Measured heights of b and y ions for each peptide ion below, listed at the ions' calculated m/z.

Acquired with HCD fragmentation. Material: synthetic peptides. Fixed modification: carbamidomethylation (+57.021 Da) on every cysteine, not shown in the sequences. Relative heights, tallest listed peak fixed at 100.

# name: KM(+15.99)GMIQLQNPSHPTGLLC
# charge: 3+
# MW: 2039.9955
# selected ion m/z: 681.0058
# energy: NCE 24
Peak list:
(179.048, 100%) <y1+>
(292.133, 26%) <y2+>
(353.175, 3%) <b6++>
(409.717, 2%) <b7++>
(473.746, 2%) <b8++>
(491.245, 4%) <y9++>
(530.768, 4%) <b9++>
(548.266, 2%) <y10++>
(577.284, 2%) <b5+>
(660.339, 3%) <y6+>
(691.339, 5%) <b12++>
(705.342, 5%) <b6+>
(790.390, 3%) <b14++>
(818.426, 5%) <b7+>
(818.900, 8%) <b15++>
(875.442, 59%) <b16++>
(884.429, 1%) <y8+>
(931.984, 98%) <b17++>
(946.485, 4%) <b8+>
(981.482, 9%) <y9+>
(1060.528, 3%) <b9+>
(1095.525, 5%) <y10+>
(1381.672, 3%) <b12+>

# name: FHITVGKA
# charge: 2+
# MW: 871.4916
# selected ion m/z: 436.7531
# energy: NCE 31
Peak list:
(218.150, 15%) <y2+>
(275.171, 26%) <y3+>
(285.135, 100%) <b2+>
(363.219, 25%) <y7++>
(374.240, 12%) <y4+>
(398.219, 25%) <b3+>
(475.287, 20%) <y5+>
(499.266, 7%) <b4+>
(588.372, 27%) <y6+>
(598.335, 3%) <b5+>
(655.356, 7%) <b6+>

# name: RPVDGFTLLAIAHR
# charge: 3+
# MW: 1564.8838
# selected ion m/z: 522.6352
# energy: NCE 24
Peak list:
(175.119, 6%) <y1+>
(192.111, 1%) <y3++>
(248.653, 9%) <y4++>
(284.172, 15%) <y5++>
(312.178, 13%) <y2+>
(336.677, 1%) <b6++>
(340.714, 27%) <y6++>
(383.215, 40%) <y3+>
(387.201, 13%) <b7++>
(397.256, 9%) <y7++>
(443.743, 26%) <b8++>
(447.780, 5%) <y8++>
(468.257, 3%) <b4+>
(496.299, 56%) <y4+>
(500.285, 37%) <b9++>
(525.278, 3%) <b5+>
(535.803, 27%) <b10++>
(549.825, 2%) <y10++>
(567.336, 100%) <y5+>
(592.345, 4%) <b11++>
(627.864, 2%) <b12++>
(672.346, 14%) <b6+>
(680.420, 44%) <y6+>
(696.393, 5%) <b13++>
(705.399, 4%) <y13++>
(773.394, 37%) <b7+>
(793.504, 8%) <y7+>
(886.478, 61%) <b8+>
(894.552, 2%) <y8+>
(999.562, 9%) <b9+>
(1070.599, 13%) <b10+>
(1254.720, 1%) <b12+>